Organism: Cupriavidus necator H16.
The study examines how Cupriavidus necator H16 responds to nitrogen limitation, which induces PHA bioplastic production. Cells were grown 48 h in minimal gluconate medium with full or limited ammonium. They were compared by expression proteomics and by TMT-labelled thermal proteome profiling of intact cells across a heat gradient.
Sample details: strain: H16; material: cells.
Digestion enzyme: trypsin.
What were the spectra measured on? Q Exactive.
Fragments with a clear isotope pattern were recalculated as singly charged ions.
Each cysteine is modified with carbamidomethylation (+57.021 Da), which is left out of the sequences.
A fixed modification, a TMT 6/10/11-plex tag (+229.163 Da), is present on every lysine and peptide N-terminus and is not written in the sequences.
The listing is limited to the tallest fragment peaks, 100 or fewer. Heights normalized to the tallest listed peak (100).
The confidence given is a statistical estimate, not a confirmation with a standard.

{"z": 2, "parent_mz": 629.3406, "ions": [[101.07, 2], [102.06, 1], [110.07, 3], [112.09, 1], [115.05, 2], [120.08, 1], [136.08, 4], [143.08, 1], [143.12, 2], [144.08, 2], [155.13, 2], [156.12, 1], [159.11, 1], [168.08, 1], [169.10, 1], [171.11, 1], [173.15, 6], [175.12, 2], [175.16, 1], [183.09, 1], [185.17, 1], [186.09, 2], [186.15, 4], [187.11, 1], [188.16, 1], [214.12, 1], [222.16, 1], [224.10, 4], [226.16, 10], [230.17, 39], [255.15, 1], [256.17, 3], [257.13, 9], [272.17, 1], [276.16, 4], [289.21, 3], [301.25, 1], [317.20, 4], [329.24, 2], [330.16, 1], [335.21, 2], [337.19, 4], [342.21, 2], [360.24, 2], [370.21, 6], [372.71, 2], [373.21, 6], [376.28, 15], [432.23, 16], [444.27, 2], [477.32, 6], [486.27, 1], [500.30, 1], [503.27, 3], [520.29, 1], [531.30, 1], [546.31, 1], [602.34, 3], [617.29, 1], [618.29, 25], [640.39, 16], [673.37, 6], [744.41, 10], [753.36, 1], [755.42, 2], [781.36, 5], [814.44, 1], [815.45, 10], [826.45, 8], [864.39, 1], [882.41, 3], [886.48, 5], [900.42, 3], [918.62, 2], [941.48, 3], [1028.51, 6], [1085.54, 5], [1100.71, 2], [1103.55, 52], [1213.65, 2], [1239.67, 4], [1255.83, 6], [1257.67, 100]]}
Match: SDADYTK
Reliability: almost certain, 99%
Mods: only the fixed ones
Chemical formula: C49[13C]8H90N10[15N]2O19
Monoisotopic mass: 1256.6654 Da
Precursor mass error: +1.0 ppm
Bond coverage: 6 of 6
Protein match: Cytochrome c oxidase subunit 2 (ctaC, Q0KES8)
Cleavage: one end was not made by the enzyme
Order taken from the database: none
Explained peaks: 136.08 immonium Y; 230.17 tag ion; 289.21 a1; 317.20 b1; 376.28 y1; 432.23 b2; 477.32 y2; 503.27 b3; 618.29 b4; 640.39 y3; 753.36 a5; 755.42 y4; 781.36 b5; 826.45 y5; 864.39 b6-H2O; 882.41 b6; 941.48 y6; 1257.67 prec